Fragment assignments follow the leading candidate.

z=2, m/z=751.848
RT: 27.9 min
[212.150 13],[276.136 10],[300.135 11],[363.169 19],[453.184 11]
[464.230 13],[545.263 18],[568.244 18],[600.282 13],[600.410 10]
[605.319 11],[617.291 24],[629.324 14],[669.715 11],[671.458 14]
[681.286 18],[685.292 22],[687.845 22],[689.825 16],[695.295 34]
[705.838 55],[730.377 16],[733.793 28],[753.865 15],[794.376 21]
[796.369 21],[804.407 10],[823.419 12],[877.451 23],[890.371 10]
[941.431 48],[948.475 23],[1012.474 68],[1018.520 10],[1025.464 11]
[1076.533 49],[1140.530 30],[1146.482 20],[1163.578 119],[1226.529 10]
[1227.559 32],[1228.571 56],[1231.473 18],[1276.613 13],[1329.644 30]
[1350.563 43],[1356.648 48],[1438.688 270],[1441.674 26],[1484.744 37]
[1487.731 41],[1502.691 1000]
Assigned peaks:
681.286: y5
794.376: y6
941.431: y7
1012.474: y8
1140.530: y9
276.136: b2
363.169: b3
1227.559: b10
617.291: y5-CH4SO
948.475: y8-CH4SO
1076.533: y9-CH4SO
804.407: b7-H2O
1502.691: p
Proposed peptide: M[Oxidation]KSQAFIEM[Oxidation]ETR - fairly confident, 90%
PTMs: oxidation on M1 and oxidation on M9
Monoisotopic mass: 1501.6905 Da
Cleavages seen: 7 of 11
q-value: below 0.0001
Source protein: Matrin-3 (MATR3, P43243)
Residues: 531-542
Organism: Homo sapiens

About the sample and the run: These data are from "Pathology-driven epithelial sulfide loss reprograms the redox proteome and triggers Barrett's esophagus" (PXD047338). Taxon: Homo sapiens. Biopsies lysed in HEN buffer with NBF-Cl; persulfidated proteins enriched (dimedone-based switch) or total proteome after methanol/chloroform precipitation; trypsin digestion, HLB desalting; nanoLC C18 gradient, timsTOF Pro 2 PASEF DDA; PEAKS Online. Digestion was done with trypsin. What were the spectra measured on? timsTOF Pro 2.